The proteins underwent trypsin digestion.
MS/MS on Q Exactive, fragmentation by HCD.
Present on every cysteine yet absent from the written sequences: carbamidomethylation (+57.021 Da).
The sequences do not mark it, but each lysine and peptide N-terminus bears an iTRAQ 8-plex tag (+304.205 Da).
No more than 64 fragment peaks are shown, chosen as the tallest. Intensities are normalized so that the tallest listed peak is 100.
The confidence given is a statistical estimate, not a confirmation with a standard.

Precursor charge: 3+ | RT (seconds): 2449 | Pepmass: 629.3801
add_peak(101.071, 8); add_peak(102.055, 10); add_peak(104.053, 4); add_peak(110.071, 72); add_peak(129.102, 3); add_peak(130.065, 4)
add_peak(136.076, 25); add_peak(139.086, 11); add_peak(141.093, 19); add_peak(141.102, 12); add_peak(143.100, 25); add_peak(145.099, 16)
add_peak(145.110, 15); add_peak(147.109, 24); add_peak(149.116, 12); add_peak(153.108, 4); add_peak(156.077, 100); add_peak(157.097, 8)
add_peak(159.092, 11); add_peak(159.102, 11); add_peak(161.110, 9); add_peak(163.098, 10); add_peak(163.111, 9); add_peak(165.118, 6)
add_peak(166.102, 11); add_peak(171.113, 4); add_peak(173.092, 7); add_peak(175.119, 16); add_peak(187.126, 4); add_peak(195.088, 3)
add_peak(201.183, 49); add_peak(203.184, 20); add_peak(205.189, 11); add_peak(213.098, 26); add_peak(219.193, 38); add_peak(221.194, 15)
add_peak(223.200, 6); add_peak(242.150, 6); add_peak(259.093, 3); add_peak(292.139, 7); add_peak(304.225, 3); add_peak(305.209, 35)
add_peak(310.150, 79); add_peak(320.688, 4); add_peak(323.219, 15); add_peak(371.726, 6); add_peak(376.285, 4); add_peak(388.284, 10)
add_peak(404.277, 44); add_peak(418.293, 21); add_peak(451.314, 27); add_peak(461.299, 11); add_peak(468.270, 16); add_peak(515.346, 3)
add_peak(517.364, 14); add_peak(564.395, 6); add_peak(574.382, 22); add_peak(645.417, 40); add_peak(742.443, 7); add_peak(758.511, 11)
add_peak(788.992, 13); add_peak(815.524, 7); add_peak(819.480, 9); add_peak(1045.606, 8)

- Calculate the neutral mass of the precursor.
  M = (m/z − 1.00728) × 3 = 1885.118 Da.

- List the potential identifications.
  VLGALGTEVKPGH (almost certain)

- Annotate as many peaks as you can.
  imm. E (102.055); imm. H (110.071); y1 (156.077); int LG (171.113); y2-H2O (195.088); y2 (213.098); int LGA (242.150); y3-H2O (292.139); whole tag (305.209); y3 (310.150); y4++ (371.726); a1 (376.285); b1 (404.277); b2 (517.364); b3 (574.382); b4 (645.417); y4 (742.443); b5 (758.511); b10++ (788.992); b6 (815.524); b8 (1045.606)